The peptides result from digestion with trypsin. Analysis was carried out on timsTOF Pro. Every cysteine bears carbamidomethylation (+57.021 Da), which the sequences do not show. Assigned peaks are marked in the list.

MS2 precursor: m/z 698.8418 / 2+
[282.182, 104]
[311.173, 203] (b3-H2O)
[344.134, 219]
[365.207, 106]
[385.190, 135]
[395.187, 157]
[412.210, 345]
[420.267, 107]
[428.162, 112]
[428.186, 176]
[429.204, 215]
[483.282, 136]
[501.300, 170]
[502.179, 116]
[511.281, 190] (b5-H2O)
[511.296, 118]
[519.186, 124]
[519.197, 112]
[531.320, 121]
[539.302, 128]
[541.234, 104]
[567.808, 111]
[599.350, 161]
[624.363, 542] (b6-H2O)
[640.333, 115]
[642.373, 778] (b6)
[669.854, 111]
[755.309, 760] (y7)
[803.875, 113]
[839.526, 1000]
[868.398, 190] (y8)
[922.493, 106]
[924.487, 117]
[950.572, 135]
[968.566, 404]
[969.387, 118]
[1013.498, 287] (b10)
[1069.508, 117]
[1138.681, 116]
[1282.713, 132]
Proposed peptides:
#1 QTVTVLPGGCFFA - moderate